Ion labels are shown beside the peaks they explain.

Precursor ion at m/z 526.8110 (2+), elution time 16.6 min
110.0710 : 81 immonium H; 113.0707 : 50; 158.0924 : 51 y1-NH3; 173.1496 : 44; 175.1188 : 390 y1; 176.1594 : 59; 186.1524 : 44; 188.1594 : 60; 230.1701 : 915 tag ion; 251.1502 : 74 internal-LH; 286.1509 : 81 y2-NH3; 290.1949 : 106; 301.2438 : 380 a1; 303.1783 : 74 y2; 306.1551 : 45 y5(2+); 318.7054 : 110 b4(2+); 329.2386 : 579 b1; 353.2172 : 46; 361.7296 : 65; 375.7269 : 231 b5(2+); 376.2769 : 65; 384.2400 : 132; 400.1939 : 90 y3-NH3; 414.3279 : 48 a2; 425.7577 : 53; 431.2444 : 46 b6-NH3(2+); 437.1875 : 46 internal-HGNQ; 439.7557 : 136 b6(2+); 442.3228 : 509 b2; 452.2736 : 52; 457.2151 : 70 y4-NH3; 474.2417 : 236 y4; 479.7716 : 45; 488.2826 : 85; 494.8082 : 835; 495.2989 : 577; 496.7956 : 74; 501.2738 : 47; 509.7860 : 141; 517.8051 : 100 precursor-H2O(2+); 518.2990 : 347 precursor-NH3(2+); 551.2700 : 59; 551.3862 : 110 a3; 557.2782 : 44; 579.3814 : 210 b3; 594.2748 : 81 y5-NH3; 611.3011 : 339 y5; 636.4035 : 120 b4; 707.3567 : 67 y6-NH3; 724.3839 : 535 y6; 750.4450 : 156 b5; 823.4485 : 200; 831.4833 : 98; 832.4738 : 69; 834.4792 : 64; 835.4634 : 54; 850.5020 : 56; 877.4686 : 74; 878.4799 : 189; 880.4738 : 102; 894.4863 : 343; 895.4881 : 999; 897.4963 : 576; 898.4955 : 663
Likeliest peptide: [TMT6plex]-VLHGNQR 99%
Mods: a TMT 6/10/11-plex tag on the N-terminus
Elemental formula: C42[13C]4H78N15[15N]O12
Calculated monoisotopic mass: 1051.6090 Da
Precursor error: -1.4 ppm
Share of listed intensity explained: 50%
Cleavages seen: 6 of 6
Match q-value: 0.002
Peptide ends: one end was not made by the enzyme

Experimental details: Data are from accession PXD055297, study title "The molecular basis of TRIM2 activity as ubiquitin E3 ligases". Organisms in this study: Homo sapiens and Mus musculus. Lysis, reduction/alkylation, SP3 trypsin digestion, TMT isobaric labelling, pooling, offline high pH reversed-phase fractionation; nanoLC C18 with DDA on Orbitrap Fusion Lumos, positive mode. The sample: method: TMT isobaric labelling, high pH reversed-phase fractionation, nanoLC-MS/MS DDA; fraction: fraction 10. Peptides were generated by digestion with trypsin. Fragmented by HCD.